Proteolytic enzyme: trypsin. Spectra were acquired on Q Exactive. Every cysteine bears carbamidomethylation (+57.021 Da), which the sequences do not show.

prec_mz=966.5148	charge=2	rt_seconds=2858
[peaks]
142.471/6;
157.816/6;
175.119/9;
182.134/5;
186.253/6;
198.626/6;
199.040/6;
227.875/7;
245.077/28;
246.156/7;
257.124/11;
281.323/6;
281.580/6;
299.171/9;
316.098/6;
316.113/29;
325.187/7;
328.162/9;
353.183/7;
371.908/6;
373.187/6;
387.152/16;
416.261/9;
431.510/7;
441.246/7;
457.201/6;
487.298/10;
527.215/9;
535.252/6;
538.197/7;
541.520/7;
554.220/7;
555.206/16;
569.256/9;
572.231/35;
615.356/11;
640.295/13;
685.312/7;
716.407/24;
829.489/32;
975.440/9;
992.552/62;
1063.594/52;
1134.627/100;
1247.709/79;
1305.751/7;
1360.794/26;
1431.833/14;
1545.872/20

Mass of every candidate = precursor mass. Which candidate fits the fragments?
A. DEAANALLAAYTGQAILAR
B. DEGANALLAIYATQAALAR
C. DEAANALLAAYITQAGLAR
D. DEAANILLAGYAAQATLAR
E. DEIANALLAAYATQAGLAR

C = DEAANALLAAYITQAGLAR.

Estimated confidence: 99%
Matched peaks: 175.119 y1; 246.156 y2; 416.261 y4; 487.298 y5; 615.356 y6; 716.407 y7; 829.489 y8; 992.552 y9; 1063.594 y10; 1134.627 y11; 1247.709 y12; 1360.794 y13; 1431.833 y14; 1545.872 y15; 245.077 b2; 316.113 b3; 387.152 b4; 572.231 b6; 685.312 b7; 554.220 b6-18; 555.206 b6-17; 257.124 int(AAN); 299.171 int(NAL); 328.162 int(AANA)